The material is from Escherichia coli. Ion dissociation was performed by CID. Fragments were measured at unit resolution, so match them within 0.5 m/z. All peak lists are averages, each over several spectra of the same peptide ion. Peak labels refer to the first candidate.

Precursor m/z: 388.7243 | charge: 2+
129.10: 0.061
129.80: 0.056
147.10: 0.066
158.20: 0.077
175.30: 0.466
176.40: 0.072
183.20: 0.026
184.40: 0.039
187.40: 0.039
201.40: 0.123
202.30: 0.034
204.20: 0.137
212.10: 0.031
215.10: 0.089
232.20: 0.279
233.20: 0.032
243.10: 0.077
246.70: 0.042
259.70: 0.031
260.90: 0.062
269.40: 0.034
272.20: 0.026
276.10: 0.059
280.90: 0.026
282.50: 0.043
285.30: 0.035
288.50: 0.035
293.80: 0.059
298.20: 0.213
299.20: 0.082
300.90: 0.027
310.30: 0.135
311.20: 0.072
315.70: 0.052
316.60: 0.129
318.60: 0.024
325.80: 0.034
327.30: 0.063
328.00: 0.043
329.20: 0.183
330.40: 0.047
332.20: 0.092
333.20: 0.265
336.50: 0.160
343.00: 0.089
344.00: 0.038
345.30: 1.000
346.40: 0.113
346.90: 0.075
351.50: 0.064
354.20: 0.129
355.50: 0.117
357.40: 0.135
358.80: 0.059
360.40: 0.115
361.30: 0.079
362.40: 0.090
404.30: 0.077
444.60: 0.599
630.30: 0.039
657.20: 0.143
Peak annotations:
m/z 175.30: y1 +R
m/z 232.20: y2 +G
m/z 345.30: y3 +I
m/z 444.60: y4 +V
m/z 333.20: b3 +FGQ
m/z 158.20: y1-NH3
m/z 215.10: y2-NH3
m/z 327.30: y3-H2O
m/z 404.30: a4
Candidate: FGQVIGR, probability 0.80 or other, probability 0.20